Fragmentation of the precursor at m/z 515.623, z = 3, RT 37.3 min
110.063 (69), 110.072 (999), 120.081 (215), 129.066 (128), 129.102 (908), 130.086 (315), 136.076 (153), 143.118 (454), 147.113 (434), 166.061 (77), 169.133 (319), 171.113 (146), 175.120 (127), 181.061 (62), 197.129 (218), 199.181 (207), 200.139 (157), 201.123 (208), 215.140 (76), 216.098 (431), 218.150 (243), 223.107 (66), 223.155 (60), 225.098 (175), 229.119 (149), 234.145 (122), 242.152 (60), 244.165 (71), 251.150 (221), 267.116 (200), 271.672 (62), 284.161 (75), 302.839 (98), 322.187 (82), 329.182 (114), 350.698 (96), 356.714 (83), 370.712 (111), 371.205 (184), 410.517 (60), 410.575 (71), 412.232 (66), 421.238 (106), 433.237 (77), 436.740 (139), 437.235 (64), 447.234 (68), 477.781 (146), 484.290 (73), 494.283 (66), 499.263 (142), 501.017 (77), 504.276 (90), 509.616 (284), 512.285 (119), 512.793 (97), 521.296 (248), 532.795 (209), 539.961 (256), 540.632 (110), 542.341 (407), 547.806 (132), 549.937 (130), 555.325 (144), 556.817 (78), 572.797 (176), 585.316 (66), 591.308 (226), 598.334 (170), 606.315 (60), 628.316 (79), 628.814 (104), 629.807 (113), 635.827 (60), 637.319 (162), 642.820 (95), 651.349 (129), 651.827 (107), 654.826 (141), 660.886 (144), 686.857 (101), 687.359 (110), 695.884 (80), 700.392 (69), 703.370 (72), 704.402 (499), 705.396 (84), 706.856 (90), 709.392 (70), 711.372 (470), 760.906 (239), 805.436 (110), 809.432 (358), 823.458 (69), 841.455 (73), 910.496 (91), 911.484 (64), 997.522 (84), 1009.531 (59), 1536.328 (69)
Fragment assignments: 147.113 y1 +K; 218.150 y2 +A; 433.237 y4 +TN; 504.276 y5 +A; 591.308 y6 +S; 704.402 y7 +L; 805.436 y8 +T; 660.886 y12(2+); 225.098 b2 +HS; 494.283 b4 +IR; 370.712 b6(2+) +FV; 421.238 b7(2+) +T; 477.781 b8(2+) +L; 521.296 b9(2+) +S; 556.817 b10(2+) +A; 129.102 y1-H2O; 130.086 y1-NH3; 200.139 y2-H2O; 201.123 y2-NH3; 687.359 y7-NH3; 695.884 y13-NH3(2+); 823.458 b7-H2O; 412.232 b7-H2O(2+); 512.285 b9-H2O(2+); 547.806 b10-H2O(2+); 598.334 b11-H2O(2+); 509.616 precursor-H2O(3+); 110.072 imm(H); 120.081 imm(F)
Rank 1: HSIRFVTLSATNAK
Confidence: secure, 99%
Next best: nothing close
PTMs: none
Share of listed intensity explained: 41%
Bond coverage: 9 of 13
Source protein: ATPase WRNIP1 (Wrnip1, Q91XU0)
Taxon: Mus musculus
Order not shown by the fragments: H1-S2, I3-R4, F5-V6, T11-N12

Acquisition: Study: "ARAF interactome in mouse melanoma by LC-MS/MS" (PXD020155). Sample origin: Mus musculus. The sample: strain: NRAS-mutated mouse melanoma cells; material: cultured melanoma cells; medium: HAM F-12 with 10% fetal bovine serum; extract: anti-ARAF immunoprecipitation, on-bead tryptic digest. The peptides result from digestion with trypsin. The instrument in this experiment was Q Exactive HF-X; ions were fragmented by HCD.